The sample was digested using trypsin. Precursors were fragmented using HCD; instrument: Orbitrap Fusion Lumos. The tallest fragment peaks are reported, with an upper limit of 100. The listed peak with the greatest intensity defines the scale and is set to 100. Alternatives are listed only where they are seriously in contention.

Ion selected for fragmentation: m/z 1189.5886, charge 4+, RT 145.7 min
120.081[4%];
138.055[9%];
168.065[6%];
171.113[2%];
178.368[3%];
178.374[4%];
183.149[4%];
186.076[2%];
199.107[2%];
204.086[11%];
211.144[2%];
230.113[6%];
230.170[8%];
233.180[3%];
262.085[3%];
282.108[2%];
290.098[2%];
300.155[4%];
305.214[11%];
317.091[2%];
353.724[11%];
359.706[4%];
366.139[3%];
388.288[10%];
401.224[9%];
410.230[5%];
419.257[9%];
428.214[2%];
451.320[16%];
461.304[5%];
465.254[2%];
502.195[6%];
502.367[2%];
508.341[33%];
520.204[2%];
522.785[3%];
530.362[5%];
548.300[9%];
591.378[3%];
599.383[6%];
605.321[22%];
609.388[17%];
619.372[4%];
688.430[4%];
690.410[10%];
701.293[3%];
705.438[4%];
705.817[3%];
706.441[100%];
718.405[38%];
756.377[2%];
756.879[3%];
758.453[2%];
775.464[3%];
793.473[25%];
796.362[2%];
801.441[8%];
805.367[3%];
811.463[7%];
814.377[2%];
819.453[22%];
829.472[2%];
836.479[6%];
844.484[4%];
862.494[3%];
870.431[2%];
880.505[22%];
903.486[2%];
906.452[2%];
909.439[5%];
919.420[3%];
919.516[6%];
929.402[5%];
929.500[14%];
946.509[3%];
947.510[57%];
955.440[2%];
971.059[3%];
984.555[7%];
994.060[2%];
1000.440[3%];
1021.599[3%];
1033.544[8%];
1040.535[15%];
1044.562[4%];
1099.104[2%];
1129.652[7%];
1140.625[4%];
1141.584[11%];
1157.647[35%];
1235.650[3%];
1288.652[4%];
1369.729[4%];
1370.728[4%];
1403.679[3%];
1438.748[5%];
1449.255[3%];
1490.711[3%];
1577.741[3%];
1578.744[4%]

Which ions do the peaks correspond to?
451.320: y1 +K[+304.2071] | 508.341: y2 +G | 609.388: y3 +T | 706.441: y4 +P | 353.724: y4^2 | 793.473: y5 +S | 880.505: y6 +S | 1040.535: y7 +C[+57.0215] | 1141.584: y8 +T | 1288.652: y9 +F | 1403.679: y10 +D | 1490.711: y11 +S | 1577.741: y12 +S | 419.257: b1 +[+304.2071]-N | 548.300: b2 +E | 605.321: b3 +G | 718.405: b4 +I | 819.453: b5 +T | 947.510: b6 +Q | 1044.562: b7 +P | 1157.647: b8 +L | 1369.729: b10 +PD | 1033.544: b13^2 +S[+79.9663]PK[+304.2071] | 591.378: y3-H2O | 688.430: y4-H2O | 775.464: y5-H2O | 862.494: y6-H2O | 801.441: b5-H2O | 929.500: b6-H2O | 1140.625: b8-NH3 | 1438.748: b11-H3PO4 | 984.555: b13-H3PO4^2 | 690.410: a4 | 919.516: a6 | 1129.652: a8 | 171.113: int. GI | 183.149: int. PL-CO | 199.107: int. PT | 211.144: int. PL | 230.113: int. TQ | 262.085: int. TC[+57.0215] | 290.098: int. SSD | 300.155: int. EGI | 428.214: int. DQAI | 502.195: int. PMGTD | 502.367: int. PK[+304.2071]-CO | 530.362: int. PK[+304.2071] | 758.453: int. PK[+304.2071]PM | 909.439: int. PDS[+79.9663]PK[+304.2071] | 120.081: imm. F | 305.214: intact tag | 1370.728: b10 isotope | 1578.744: y12 isotope

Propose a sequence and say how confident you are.
* [+304.2071]-NEGITQPLPDS[+79.9663]PK[+304.2071]PMGTDQAIDALSSDFTC[+57.0215]SSPTGK[+304.2071] [near certain]

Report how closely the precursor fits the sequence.
Calculation gives m/z 1189.5892, hence an error of -0.5 ppm.

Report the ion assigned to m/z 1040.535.
The annotation at m/z 1040.535 is y7, which stands for the last 7 residues (CSSPTGK), charge 1+.

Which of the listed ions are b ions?
b1, b2, b3, b4, b5, b6, b7, b8, b10 and b13.

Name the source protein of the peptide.
Calpastatin (Cast, P51125), residues 293 to 328.